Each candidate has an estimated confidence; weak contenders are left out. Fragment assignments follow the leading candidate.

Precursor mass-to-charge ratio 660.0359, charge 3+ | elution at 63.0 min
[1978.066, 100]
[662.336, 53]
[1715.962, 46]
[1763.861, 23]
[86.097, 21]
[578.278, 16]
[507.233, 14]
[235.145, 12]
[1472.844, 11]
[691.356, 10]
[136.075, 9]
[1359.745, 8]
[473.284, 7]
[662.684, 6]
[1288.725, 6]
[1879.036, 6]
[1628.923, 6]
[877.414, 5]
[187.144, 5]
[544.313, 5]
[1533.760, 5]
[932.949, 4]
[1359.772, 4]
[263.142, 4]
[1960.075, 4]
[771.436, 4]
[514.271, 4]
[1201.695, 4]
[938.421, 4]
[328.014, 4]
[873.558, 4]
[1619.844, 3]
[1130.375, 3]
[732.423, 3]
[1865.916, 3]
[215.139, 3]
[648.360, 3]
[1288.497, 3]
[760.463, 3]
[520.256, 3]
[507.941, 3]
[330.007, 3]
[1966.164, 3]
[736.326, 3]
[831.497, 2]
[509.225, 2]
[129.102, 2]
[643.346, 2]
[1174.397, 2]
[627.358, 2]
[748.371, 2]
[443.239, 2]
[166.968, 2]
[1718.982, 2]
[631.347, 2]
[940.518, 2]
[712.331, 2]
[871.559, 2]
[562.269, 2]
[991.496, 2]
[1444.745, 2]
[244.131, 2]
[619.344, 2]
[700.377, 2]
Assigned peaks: [(760.463, "y(7)"), (873.558, "y(8) +I"), (1201.695, "y(12)"), (1288.725, "y(13) +S"), (1359.772, "y(14) +A"), (1472.844, "y(15) +L"), (1628.923, "y(17) +GV"), (1715.962, "y(18) +S"), (1879.036, "y(19) +Y"), (263.142, "b(2) +VY"), (619.344, "b(6)"), (129.102, "y(1)-H2O"), (235.145, "a(2)"), (244.131, "internal SGV"), (86.097, "imm. L/I"), (136.075, "imm. Y")]
Top hit: VYSGVLASGDGVINSVKGKK 0.90
Precursor mass error: -1.8 ppm
Explained intensity: 29%
Backbone bonds with an ion: 9 of 19
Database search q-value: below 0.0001
From protein: Elongation factor G (fusA, A0A5E6TPG5)
Protein positions: 339-358
Protein's organism: Pseudomonas fluorescens
Order not shown by the fragments: G4-V5, G9-V12, N14-K20

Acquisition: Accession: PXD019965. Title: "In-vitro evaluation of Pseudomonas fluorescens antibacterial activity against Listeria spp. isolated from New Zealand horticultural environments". The sample comes from Pseudomonas fluorescens. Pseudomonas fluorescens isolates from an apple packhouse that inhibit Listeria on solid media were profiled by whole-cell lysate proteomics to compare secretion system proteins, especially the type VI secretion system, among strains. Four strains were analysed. Experimental condition: material: cells; medium: BHI broth; time: 24 h growth; extract: whole-cell lysate, tryptic digest. The protease used was trypsin. The experiment used TripleTOF 6600 as its mass spectrometer.